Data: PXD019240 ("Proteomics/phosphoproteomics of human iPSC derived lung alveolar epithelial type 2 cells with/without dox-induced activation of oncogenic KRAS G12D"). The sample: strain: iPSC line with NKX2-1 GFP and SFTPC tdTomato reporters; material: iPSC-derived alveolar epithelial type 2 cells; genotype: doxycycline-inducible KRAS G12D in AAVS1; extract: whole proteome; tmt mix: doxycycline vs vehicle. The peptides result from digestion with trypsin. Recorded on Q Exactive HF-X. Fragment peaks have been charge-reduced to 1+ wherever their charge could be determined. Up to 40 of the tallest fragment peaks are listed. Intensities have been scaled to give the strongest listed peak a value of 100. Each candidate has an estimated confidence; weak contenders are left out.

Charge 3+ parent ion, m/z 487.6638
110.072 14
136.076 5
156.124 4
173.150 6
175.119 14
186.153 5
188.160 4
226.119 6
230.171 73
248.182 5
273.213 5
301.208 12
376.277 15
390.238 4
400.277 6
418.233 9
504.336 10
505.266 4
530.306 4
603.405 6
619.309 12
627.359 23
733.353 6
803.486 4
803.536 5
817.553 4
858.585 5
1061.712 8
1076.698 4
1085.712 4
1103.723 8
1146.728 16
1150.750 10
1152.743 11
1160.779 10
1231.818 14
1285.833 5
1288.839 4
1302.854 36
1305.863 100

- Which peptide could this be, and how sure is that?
  1) (tmt)-AVTK(tmt)VQK(tmt) (98%)

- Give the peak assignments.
  m/z 230.171: tag ion
m/z 273.213: a1+
m/z 301.208: b1+
m/z 376.277: y1+
m/z 400.277: b2+
m/z 504.336: y2+
m/z 603.405: y3+
m/z 858.585: b4+
m/z 1061.712: y5+
m/z 1085.712: b6+
m/z 1160.779: y6+

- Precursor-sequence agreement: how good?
  Theory gives m/z 487.6638; the error is then +0.1 ppm.

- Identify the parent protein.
  Histone H2B type 2-F (H2BC18, Q5QNW6), residues 18 to 24.